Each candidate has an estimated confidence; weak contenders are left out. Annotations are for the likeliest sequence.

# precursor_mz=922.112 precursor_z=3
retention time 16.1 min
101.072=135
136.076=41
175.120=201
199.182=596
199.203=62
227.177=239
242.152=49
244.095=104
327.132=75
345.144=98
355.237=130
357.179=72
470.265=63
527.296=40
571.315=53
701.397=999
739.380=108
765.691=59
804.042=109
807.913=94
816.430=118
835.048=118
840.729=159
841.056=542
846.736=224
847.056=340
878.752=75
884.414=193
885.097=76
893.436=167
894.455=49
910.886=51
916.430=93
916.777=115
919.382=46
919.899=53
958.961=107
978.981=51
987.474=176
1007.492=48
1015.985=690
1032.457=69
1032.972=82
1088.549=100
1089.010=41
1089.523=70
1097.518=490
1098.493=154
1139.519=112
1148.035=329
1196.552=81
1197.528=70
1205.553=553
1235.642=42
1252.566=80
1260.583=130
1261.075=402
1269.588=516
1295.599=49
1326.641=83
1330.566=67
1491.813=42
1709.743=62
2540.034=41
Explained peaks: y6 at 701.397, y21^2 at 1015.985, a2 at 199.182, y24^2 at 1205.553, y25^2 at 1269.588, y22^2 at 1097.518, y25-17^2 at 1261.075, y23^2 at 1148.035, b2 at 227.177, y1 at 175.120, y26^3 at 884.414, y20^2 at 987.474, y18^2 at 893.436, imm(Q) at 101.072, y25-18^2 at 1260.583, b3 at 355.237, y7 at 816.430, y23-17^2 at 1139.519, y24^3 at 804.042, y15^2 at 739.380, y19^2 at 958.961, int. QD at 244.095, int. QDT at 345.144, y16^2 at 807.913, precursor-17^3 at 916.430, y24-18^2 at 1196.552, int. QDT-18 at 327.132, int. IQD at 357.179, b21^2 at 1032.457, b4 at 470.265, b5 at 571.315, int. IQ at 242.152, b26^2 at 1295.599, y11 at 1235.642, imm(Y) at 136.076, y22-17^2 at 1089.010
Sequence: IIQDTYGGMGNHGGGAFSGKDPSKVDR (secure, 99%)
Calculated monoisotopic mass: 2763.3035 Da | Share of listed intensity explained: 72% | Bond coverage: 15 of 26 | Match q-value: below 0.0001 | Neutral mass: 2763.314 Da | Residues the ladder does not order: G10-N11, G13-A16, F17-K20, P22-D26

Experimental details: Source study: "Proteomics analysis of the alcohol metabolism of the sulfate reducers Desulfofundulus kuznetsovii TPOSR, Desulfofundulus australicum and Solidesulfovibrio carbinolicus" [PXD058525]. Digest: trypsin. Acquisition details: instrument Orbitrap Exploris 480, fragmentation HCD.